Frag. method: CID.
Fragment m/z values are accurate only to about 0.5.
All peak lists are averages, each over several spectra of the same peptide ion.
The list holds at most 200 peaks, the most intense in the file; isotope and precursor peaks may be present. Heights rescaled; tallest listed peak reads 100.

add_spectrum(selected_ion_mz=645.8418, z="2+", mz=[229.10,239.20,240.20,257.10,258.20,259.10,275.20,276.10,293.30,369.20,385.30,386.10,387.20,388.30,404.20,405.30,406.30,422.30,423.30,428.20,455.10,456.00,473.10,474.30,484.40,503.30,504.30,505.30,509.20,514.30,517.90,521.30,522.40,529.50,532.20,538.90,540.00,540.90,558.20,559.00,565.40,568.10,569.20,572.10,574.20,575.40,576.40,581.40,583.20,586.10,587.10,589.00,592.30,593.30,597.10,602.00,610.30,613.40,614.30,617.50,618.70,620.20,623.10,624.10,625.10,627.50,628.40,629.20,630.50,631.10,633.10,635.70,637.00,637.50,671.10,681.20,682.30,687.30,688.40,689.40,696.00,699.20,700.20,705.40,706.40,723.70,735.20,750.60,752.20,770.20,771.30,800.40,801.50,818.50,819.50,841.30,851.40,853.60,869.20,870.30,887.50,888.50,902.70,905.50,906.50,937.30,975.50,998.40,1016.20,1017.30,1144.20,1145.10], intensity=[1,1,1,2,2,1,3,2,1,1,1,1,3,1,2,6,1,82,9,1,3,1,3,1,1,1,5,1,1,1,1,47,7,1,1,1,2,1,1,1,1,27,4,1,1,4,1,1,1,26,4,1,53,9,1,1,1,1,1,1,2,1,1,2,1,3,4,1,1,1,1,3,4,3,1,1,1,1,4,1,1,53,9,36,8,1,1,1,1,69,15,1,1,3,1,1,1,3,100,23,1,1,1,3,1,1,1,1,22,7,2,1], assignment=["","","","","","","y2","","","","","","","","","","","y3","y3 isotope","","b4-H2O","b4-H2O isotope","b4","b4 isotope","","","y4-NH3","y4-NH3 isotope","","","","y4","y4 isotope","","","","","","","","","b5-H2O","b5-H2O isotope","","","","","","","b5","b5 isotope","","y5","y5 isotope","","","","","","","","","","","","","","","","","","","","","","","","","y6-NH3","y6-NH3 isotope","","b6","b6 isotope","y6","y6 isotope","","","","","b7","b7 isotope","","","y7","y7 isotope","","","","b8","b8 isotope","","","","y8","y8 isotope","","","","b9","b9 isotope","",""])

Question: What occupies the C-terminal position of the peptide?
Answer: K, lysine.

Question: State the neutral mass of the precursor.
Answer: Neutral mass: 1289.669 Da; formula: (m/z − 1.00728) × 2.

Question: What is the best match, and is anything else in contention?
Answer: C[Pyro-carbamidomethyl]IESLIAVFQK
Probability correct: 99%

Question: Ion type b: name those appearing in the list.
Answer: b4, b5, b6, b7, b8 and b9.

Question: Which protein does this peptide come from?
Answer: Protein S100-A11 (S100a11, Q6B345), residues 8 to 18.